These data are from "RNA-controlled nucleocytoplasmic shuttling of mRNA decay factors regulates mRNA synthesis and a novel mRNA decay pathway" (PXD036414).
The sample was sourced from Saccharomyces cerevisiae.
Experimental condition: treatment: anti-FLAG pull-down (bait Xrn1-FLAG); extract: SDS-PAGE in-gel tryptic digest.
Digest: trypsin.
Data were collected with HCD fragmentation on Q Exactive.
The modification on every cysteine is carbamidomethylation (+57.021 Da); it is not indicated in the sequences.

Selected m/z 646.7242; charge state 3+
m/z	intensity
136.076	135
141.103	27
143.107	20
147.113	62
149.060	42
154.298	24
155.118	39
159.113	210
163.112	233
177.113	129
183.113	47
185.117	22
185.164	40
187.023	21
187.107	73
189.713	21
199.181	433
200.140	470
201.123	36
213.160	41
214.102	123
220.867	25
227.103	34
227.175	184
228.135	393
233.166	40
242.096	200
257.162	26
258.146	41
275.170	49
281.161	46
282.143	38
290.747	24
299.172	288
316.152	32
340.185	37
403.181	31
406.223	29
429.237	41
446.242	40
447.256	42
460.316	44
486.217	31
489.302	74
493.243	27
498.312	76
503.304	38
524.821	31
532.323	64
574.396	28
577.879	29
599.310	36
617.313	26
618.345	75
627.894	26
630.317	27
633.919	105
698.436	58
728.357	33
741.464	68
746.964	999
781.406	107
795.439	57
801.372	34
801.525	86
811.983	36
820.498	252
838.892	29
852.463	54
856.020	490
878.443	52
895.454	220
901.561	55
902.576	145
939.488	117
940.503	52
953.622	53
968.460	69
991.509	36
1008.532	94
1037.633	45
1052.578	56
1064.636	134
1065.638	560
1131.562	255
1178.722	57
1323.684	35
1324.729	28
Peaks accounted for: 953.622 (y8) | 633.919 (y11++) | 698.436 (y12++) | 746.964 (y13++) | 820.498 (y14++) | 856.020 (y15++) | 228.135 (b2) | 299.172 (b3) | 446.242 (b4) | 257.162 (y4-H2O++) | 1037.633 (y9-NH3) | 811.983 (y14-NH3++) | 281.161 (b3-H2O) | 282.143 (b3-NH3) | 200.140 (a2) | 340.185 (internal-PEL)
Suggested sequence: NIAFPELVTPVIISLRR - 90%
Modifications: none
Theoretical neutral mass: 1937.1462 Da
Mass error: +2.3 ppm
Bond coverage: 6 of 16
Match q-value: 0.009
Source protein: Nucleolar complex protein 2 (NOC2, P39744)
Residues: 581-597
Protein's organism: Saccharomyces cerevisiae
Measured neutral mass: 1937.151 Da
Probably co-isolated: SVESTISDLLNYETLQK/3 at m/z 647.34, with 147.113 (y1) | 187.107 (b2) | 275.170 (y2) | 316.152 (b3) | 403.181 (b4) | 489.302 (y4) | 617.313 (b6) | 618.345 (y5) | 781.406 (y6) | 895.454 (y7) | 1008.532 (y8) | 1323.684 (y11)